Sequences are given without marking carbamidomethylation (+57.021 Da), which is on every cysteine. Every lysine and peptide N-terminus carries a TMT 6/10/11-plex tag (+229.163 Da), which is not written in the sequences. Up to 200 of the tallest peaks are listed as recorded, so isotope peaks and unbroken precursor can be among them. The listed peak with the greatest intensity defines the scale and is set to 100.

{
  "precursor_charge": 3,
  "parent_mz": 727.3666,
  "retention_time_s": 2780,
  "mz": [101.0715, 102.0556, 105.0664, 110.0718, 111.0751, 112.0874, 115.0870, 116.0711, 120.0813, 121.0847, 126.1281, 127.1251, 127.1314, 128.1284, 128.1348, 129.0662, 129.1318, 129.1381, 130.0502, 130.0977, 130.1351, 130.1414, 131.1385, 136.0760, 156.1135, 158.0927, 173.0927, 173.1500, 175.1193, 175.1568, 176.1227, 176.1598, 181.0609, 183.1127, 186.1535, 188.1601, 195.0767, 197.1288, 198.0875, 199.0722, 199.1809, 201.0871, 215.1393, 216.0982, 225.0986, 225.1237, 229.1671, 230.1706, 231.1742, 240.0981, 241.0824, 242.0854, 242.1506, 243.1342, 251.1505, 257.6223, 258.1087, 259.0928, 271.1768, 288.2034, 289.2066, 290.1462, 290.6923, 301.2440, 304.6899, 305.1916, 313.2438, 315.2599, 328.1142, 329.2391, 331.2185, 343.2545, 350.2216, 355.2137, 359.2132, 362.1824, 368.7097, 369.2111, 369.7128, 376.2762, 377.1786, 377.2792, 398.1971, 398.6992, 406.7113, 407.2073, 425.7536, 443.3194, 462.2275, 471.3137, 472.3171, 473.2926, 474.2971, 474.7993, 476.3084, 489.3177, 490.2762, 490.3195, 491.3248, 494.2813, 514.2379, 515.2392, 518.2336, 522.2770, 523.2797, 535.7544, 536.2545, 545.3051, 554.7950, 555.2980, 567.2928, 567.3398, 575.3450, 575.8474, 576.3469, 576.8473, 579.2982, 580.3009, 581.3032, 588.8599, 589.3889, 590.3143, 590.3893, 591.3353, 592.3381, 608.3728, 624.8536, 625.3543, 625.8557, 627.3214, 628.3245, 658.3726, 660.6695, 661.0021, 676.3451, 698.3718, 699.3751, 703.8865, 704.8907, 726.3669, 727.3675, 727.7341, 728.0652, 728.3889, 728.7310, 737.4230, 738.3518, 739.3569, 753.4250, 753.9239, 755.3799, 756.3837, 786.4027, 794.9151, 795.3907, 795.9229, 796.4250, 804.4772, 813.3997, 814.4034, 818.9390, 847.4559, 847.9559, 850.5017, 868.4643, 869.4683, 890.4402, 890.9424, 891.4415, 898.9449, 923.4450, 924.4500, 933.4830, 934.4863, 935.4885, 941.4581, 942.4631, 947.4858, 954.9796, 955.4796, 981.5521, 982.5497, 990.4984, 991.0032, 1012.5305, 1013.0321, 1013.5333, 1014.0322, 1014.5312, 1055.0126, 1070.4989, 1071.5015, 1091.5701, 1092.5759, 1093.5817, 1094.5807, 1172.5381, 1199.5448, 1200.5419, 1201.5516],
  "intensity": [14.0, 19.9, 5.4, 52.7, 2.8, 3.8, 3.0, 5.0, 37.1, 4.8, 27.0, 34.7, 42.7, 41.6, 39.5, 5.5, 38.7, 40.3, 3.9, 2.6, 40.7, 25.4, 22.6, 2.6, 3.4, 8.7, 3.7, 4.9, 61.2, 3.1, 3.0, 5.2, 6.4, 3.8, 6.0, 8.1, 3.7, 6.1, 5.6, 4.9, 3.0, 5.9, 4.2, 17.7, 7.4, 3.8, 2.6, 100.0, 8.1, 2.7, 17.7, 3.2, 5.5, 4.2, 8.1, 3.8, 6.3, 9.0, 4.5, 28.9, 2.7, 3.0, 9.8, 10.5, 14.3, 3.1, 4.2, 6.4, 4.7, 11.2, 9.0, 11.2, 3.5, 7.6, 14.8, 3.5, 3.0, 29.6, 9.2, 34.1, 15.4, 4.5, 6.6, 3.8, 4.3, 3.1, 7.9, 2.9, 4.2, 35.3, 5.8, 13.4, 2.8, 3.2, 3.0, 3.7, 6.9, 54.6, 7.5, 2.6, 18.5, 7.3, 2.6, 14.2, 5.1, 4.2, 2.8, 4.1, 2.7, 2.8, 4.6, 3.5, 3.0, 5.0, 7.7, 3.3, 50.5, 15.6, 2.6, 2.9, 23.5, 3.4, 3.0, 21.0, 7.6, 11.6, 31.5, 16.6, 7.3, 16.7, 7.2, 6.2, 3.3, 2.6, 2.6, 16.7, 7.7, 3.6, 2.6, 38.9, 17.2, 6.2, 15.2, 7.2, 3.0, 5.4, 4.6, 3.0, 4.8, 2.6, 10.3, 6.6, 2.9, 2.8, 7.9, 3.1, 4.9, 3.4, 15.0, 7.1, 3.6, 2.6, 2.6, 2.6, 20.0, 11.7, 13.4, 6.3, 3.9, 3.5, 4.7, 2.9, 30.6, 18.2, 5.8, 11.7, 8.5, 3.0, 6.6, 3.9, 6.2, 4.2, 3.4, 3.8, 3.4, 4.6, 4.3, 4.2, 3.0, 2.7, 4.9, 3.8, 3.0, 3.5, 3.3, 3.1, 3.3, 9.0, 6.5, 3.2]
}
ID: EYGFSQEEILQLHSDR
Assignment confidence: very strong, 99%
Calculated monoisotopic mass: 2179.0749 Da; Backbone bonds with an ion: 14 of 15; From protein: Alpha-methylacyl-CoA racemase (Amacr, O09174)
Assignments: 101.0715 is imm(Q), 102.0556 is imm(E), 110.0718 is imm(H), 111.0751 is imm(H) 13C, 112.0874 is imm(R-NH3), 120.0813 is imm(F), 121.0847 is imm(F) 13C, 126.1281 is reporter, 127.1251 is reporter, 127.1314 is reporter, 128.1284 is reporter, 128.1348 is reporter, 129.1318 is reporter, 129.1381 is reporter, 130.1351 is reporter, 130.1414 is reporter, 131.1385 is reporter, 136.0760 is imm(Y), 158.0927 is y1-NH3+, 175.1193 is y1+, 176.1227 is y1+ 13C, 230.1706 is tag ion, 231.1742 is tag ion 13C, 257.6223 is y4++, 290.1462 is y2+, 331.2185 is a1+, 359.2132 is b1+, 377.1786 is y3+, 494.2813 is a2+, 514.2379 is y4+, 515.2392 is y4+ 13C, 522.2770 is b2+, 523.2797 is b2+ 13C, 579.2982 is b3+, 580.3009 is b3+ 13C, 581.3032 is b3+ 13C2, 627.3214 is y5+, 628.3245 is y5+ 13C, 727.3675 is precursor+++, 738.3518 is y6-NH3+, 739.3569 is y6-NH3+ 13C, 755.3799 is y6+, 756.3837 is y6+ 13C, 795.3907 is b5-H2O+, 813.3997 is b5+, 814.4034 is b5+ 13C, 868.4643 is y7+, 869.4683 is y7+ 13C, 923.4450 is b6-H2O+, 924.4500 is b6-H2O+ 13C, 941.4581 is b6+, 942.4631 is b6+ 13C, 981.5521 is y8+, 982.5497 is y8+ 13C, 1070.4989 is b7+, 1071.5015 is b7+ 13C, 1092.5759 is y9-H2O+, 1093.5817 is y9-H2O+ 13C, 1094.5807 is y9-H2O+ 13C2, 1199.5448 is b8+, 1200.5419 is b8+ 13C, 1201.5516 is b8+ 13C2

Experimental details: The sample material stems from Mus musculus. Experimental condition: strain: C57BL/6 background; material: tibialis anterior muscle; health: mixed: healthy and Duchenne muscular dystrophy models; time: 16 weeks of age; multiplexed genotypes: wild type, mdx, mdx52 (3 mice each); fraction: IEF fraction 38. Digested with trypsin. Data were collected with HCD fragmentation on Q Exactive.